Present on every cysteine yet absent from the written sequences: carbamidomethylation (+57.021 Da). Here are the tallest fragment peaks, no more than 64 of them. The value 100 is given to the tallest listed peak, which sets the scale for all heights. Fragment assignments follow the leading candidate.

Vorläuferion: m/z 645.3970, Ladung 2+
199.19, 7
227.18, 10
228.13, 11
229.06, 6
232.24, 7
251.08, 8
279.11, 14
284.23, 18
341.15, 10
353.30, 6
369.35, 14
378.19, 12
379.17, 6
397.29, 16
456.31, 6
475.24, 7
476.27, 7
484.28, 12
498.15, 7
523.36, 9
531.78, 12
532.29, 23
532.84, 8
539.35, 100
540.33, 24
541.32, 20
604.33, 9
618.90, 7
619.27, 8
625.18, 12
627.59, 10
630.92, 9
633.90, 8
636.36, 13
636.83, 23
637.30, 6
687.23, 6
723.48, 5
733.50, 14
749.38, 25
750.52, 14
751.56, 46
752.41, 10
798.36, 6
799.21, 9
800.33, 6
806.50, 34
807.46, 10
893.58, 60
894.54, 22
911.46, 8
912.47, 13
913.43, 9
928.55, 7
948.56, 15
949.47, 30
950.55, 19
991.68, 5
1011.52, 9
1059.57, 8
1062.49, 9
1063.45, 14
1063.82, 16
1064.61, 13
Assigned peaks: a2 199.19; b2 227.18; b3 284.23; a4 369.35; b4 397.29; a5 456.31; b5 484.28; b6-H2O 523.36; y11++ 532.29; y5 539.35; y5 13C 540.33; prec-H2O++ 636.36; a8 723.48; b8-H2O 733.50; y7 749.38; y7 13C 750.52; b8 751.56; b8 13C 752.41; y8 806.50; y8 13C 807.46; y9 893.58; y9 13C 894.54
Candidate: LIGLSGPIPGPIR
Reliability: 0.99
Mods: none
Calculated monoisotopic mass: 1288.7867 Da
Precursor error: -5.6 ppm
Intensity explained: 53%
Backbone bonds with an ion: 6 of 12
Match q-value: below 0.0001
Organism: Prymnesium parvum
Observed mass: 1288.779 Da
Order taken from the database: P7-I8, P9-R13

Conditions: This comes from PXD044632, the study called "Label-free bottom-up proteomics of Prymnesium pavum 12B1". The sample was obtained from Prymnesium parvum. Sample conditions: strain: 12B1; material: lyophilized cell pellet; extract: tryptic peptides (urea/SDS lysate). The proteins were cleaved with trypsin. Acquisition: CID on Orbitrap Fusion. The fragment scans are low resolution (about ±0.5 m/z).